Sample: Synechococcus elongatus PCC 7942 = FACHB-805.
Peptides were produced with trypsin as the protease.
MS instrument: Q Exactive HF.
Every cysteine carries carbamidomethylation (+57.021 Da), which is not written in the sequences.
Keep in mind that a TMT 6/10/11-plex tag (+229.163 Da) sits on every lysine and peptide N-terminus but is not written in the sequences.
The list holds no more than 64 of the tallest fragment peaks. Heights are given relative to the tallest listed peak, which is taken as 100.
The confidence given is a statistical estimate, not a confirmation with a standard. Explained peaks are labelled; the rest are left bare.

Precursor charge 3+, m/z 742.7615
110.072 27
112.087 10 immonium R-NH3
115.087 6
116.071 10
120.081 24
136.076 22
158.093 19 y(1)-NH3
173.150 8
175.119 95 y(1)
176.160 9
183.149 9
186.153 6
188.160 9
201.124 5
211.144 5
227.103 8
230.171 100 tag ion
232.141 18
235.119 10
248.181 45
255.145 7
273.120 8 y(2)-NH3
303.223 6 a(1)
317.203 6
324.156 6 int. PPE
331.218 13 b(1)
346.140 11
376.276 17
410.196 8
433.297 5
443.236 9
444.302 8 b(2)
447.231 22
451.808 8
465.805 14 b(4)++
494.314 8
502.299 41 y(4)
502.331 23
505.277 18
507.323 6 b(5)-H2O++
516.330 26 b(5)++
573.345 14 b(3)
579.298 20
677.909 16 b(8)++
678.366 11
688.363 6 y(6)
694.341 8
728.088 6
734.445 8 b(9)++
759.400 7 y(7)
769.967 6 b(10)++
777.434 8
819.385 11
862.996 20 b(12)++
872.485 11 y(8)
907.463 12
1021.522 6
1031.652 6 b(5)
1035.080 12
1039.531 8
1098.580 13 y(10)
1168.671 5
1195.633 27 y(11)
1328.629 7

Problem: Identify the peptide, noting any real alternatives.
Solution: TLEKTPPELAADIVDR
Conf.: near certain, 99%

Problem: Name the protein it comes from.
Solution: Cell shape-determining protein MreB (mreB, Q31RI7), residues 270 to 285.